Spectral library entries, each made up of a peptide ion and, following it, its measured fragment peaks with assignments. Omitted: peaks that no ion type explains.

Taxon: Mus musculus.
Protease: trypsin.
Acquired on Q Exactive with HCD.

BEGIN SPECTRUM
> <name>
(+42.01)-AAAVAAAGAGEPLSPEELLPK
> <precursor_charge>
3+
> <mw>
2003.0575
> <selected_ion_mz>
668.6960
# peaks
183.15  21% int(PL-CO)
185.09  62% b2
187.07  27% int(GE)
211.14  15% int(PL)
228.14  13% a3
244.17  30% y2
256.13  100% b3
298.18  11% int(PLS)
355.20  88% b4
426.24  40% b5
497.27  20% b6
561.83  17% y10^2
568.31  15% b7
825.47  41% y7
912.51  26% y8
1122.65  72% y10
1308.72  16% y12
END SPECTRUM
Certainty: 0.99

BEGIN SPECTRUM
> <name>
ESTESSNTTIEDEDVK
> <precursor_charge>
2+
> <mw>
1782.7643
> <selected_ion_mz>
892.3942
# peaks
129.10  29% y1-H2O
147.11  32% y1
189.09  13% a2
199.07  26% b2-H2O
213.09  16% int(TE-H2O)
217.08  20% b2
231.10  31% int(TE)
246.18  48% y2
300.12  48% b3-H2O
318.13  31% b3
361.21  30% y3
429.16  23% b4-H2O
447.17  17% b4
490.25  25% y4
605.28  38% y5
734.32  70% y6
847.41  49% y7
948.45  68% y8
1049.49  49% y9
1163.55  59% y10
1250.58  50% y11
1337.62  100% y12
1466.65  26% y13
END SPECTRUM
Certainty: 0.99